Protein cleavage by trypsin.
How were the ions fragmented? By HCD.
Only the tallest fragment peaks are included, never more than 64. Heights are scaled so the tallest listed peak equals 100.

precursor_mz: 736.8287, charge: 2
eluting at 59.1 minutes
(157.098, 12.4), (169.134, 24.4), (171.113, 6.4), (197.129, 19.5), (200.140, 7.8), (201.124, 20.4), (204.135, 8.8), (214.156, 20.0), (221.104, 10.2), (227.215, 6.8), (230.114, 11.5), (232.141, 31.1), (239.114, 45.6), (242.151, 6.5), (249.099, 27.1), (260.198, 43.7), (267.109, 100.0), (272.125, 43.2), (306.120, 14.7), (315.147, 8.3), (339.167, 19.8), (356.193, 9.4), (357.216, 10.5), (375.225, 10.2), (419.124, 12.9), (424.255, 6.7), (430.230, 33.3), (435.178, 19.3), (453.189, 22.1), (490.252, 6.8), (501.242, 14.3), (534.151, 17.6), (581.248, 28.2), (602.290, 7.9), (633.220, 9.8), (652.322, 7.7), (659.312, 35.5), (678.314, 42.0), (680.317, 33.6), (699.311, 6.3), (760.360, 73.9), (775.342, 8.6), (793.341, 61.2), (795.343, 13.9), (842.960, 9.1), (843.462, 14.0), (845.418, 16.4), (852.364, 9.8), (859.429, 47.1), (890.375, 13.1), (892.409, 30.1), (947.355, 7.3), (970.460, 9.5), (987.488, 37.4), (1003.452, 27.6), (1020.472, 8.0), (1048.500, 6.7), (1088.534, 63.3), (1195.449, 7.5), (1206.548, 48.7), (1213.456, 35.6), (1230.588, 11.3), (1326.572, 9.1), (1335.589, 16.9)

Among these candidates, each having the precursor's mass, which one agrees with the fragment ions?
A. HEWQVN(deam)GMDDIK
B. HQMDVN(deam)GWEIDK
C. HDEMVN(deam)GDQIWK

A fits best. The number of matched b and y ions is 16 for A, 2 for B and 1 for C.

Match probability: 0.99
Assignments: 267.109 is b2, 793.341 is y7, 1206.548 is y10, 239.114 is a2, 260.198 is y2, 272.125 is VN(deam)G internal, 678.314 is y6, 1213.456 is b10, 680.317 is b5, 892.409 is y8, 581.248 is b4, 249.099 is b2-18, 453.189 is b3, 435.178 is b3-18, 1335.589 is y11, 795.343 is b6, 419.124 is N(deam)GMD internal, 357.216 is y3-18, 375.225 is y3, 852.364 is b7, 315.147 is WQ internal, 1020.472 is y9, 652.322 is a5, 1195.449 is b10-18, 490.252 is y4